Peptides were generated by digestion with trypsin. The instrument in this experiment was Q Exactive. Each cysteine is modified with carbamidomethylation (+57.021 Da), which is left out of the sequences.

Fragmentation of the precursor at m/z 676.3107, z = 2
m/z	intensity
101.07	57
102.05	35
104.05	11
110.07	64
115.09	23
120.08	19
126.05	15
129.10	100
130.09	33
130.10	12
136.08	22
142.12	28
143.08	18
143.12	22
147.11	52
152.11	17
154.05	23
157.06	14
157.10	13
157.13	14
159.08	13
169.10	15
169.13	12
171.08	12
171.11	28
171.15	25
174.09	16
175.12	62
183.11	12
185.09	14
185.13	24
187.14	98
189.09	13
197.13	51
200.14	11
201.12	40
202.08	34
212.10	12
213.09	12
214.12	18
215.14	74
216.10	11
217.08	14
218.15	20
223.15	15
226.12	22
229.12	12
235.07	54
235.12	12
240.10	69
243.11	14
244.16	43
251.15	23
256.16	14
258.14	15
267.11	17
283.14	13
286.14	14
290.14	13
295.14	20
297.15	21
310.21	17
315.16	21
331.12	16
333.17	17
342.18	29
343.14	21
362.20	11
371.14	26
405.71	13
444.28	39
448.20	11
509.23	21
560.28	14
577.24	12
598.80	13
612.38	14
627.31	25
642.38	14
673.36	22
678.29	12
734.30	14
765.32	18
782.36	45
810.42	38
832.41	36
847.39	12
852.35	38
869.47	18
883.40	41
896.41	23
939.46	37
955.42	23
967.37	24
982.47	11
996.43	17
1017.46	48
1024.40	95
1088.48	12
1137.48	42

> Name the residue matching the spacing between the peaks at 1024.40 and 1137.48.
The gap is 113.08, which matches leucine or isoleucine (L/I), residue mass 113.08.

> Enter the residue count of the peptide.
It contains 13 residues.

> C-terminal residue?
Lysine (K)

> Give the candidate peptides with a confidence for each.
LTLGDSSTEDDAK (very likely, 90%)

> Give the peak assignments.
  147.11 y1
  218.15 y2
  333.17 y3
  448.20 y4
  577.24 y5
  678.29 y6
  765.32 y7
  852.35 y8
  967.37 y9
  1024.40 y10
  1137.48 y11
  215.14 b2
  129.10 y1-H2O
  130.09 y1-NH3
  200.14 y2-H2O
  201.12 y2-NH3
  315.16 y3-H2O
  197.13 b2-H2O
  310.21 b3-H2O
  187.14 a2
  286.14 internal-LGD
  102.05 imm(E)
Likely interfering peptide: VGSAVEHLNVGDR, charge 2, m/z 676.85; its peaks: b2 157.10, y1 175.12, y2 290.14, y5 560.28, y6 673.36, y7 810.42, y8 939.46